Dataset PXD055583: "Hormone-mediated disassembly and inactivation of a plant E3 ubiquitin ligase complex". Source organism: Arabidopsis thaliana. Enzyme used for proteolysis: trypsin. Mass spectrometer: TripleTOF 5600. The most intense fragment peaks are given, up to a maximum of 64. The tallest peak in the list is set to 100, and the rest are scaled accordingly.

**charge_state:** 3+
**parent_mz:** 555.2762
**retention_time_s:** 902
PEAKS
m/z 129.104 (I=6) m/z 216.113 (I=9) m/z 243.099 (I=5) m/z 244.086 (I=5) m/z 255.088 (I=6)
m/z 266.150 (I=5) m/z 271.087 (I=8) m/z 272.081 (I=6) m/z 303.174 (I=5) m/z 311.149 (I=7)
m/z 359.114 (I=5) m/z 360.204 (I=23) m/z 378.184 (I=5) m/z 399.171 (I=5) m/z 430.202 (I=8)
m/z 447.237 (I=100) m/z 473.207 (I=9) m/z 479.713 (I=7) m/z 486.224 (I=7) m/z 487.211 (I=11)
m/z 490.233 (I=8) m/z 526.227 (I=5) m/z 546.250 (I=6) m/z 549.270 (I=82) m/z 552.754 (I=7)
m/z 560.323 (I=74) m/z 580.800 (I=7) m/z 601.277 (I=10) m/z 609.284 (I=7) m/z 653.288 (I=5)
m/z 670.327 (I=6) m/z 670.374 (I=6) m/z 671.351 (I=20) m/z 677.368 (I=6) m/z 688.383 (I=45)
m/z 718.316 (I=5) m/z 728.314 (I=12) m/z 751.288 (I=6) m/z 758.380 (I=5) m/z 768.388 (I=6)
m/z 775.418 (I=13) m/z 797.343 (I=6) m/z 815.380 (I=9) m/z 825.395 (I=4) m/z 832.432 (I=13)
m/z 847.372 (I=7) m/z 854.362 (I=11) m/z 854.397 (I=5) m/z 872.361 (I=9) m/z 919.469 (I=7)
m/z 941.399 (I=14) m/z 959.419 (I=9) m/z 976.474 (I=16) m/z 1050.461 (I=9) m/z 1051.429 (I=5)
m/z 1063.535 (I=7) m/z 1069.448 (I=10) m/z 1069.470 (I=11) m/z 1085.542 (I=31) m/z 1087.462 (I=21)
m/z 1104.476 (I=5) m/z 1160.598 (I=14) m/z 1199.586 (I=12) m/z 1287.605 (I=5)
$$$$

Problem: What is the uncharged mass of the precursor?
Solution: 1662.807 Da, obtained as 3 × (m/z − 1.00728).

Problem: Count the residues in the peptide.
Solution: A total of 16 residues.

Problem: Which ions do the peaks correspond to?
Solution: y2+ (303.174), y3+ (360.204), y4+ (447.237), y5+ (560.323), y6+ (688.383), y7+ (775.418), y8+ (832.432), y9+ (919.469), y10+ (976.474), y11+ (1063.535), y12+ (1160.598), y12++ (580.800), b5+ (601.277), b11+ (1104.476), b11++ (552.754), b12++ (609.284), y4-NH3+ (430.202), y6-H2O+ (670.374), y6-NH3+ (671.351), y7-NH3+ (758.380), b2-H2O+ (271.087), b4-H2O+ (486.224), b4-NH3+ (487.211), b7-NH3+ (728.314), b9-NH3+ (872.361), b10-H2O++ (479.713), b11-NH3+ (1087.462), prec-H2O+++ (549.270)

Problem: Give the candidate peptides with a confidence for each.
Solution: QC[+57.0215]SKPSGSGSQLSGQR - firm, 99%

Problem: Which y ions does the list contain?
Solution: y2, y3, y4, y5, y6, y7, y8, y9, y10, y11 and y12.

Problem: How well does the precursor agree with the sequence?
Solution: Taking 555.2654 as the calculated m/z, the error equals +19.4 ppm.